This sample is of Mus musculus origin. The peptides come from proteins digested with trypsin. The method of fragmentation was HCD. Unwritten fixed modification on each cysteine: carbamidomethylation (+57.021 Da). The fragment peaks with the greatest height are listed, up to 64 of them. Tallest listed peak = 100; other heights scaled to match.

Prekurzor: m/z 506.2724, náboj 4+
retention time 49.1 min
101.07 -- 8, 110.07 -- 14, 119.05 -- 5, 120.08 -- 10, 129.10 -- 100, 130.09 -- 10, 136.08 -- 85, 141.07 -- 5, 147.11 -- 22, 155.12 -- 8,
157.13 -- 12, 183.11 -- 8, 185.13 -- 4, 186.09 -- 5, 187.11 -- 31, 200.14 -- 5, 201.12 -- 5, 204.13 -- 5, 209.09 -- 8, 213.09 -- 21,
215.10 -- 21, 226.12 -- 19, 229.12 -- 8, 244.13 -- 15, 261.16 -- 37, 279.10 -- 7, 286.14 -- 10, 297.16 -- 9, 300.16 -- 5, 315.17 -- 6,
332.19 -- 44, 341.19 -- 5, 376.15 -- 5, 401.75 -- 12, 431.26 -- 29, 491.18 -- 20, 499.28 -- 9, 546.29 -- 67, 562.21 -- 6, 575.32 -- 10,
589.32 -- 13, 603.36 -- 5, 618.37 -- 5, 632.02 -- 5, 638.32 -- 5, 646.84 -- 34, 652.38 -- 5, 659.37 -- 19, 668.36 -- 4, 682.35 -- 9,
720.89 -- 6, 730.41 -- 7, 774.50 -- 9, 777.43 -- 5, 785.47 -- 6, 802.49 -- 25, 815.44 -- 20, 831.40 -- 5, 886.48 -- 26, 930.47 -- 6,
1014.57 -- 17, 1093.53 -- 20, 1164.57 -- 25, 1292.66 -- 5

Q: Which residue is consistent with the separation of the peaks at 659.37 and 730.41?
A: The match is alanine (A): gap 71.04, residue mass 71.04.

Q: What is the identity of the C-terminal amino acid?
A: K = lysine.

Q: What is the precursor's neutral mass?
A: Take the m/z, subtract 1.00728, multiply what remains by 4, and you get 2021.060 Da.

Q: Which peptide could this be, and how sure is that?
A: KAYVRLAPDYDALDVANK
ID confidence: confident

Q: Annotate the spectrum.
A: 129.10 = y1-H2O | 130.09 = y1-NH3 | 136.08 = immonium Y | 147.11 = y1 | 157.13 = int. LA-CO | 183.11 = b2-NH3 | 185.13 = int. LA | 186.09 = int. AN | 187.11 = int. DV-CO | 200.14 = b2 | 201.12 = int. LD-CO | 213.09 = int. PD | 215.10 = int. DV | 229.12 = int. LD | 244.13 = y2-NH3 | 261.16 = y2 | 279.10 = int. DY | 286.14 = int. DVA | 300.16 = int. DAL | 315.17 = y3-NH3 | 332.19 = y3 | 376.15 = int. PDY | 401.75 = b7++ | 431.26 = y4 | 491.18 = int. PDYD | 499.28 = b9-NH3++ | 546.29 = y5 | 562.21 = int. PDYDA | 589.32 = b10++ | 618.37 = b5 | 638.32 = b11-NH3++ | 646.84 = b11++ | 659.37 = y6 | 682.35 = b12++ | 730.41 = y7 | 774.50 = a7 | 785.47 = b7-NH3 | 802.49 = b7 | 1014.57 = b9 | 1292.66 = b11